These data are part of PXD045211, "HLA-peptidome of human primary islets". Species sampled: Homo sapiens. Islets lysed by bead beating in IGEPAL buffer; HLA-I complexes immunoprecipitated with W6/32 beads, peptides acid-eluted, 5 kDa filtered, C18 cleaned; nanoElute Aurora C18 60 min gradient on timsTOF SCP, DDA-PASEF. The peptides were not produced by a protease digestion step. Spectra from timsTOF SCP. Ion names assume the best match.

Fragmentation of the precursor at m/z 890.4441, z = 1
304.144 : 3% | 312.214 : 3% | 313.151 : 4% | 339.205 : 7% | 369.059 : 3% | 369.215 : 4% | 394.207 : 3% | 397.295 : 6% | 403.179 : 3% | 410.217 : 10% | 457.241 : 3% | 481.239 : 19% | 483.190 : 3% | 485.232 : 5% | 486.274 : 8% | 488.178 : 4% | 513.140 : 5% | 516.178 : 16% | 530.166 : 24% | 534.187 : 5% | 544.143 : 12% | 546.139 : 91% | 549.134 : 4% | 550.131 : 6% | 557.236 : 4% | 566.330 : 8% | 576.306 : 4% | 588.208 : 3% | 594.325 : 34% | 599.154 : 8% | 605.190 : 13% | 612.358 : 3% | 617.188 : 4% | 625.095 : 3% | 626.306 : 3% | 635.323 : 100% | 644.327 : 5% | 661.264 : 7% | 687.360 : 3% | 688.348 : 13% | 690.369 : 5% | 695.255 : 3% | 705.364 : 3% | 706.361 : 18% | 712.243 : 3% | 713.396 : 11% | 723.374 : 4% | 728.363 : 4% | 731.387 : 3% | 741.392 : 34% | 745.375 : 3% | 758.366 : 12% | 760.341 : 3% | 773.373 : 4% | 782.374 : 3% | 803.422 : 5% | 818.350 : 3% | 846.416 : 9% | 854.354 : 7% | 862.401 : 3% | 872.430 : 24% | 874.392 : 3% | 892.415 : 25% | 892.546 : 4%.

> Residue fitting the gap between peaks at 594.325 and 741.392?
The residue mass of phenylalanine (F) is 147.068, which matches the gap of 147.067.

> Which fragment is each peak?
635.32 [y6] | 706.36 [y7] | 803.42 [y8] | 481.24 [b6] | 594.33 [b7] | 741.39 [b8] | 576.31 [b7-H2O] | 723.37 [b8-H2O] | 566.33 [a7] | 713.40 [a8] | 872.43 [precursor-H2O] | 339.21 [internal-PGAL] | 394.21 [internal-PAPGA] | 486.27 [internal-PGALF]

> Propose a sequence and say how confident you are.
SPAPGALFM 99%

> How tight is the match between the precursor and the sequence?
The error is +0.1 ppm relative to the theoretical m/z of 890.4441.

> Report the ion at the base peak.
Peak m/z 635.323 -> y6: the last 6 residues (PGALFM), charge 1+.

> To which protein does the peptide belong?
E3 ubiquitin-protein ligase MYCBP2 (MYCBP2, O75592), residues 31 to 39.

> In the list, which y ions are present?
y6, y7 and y8.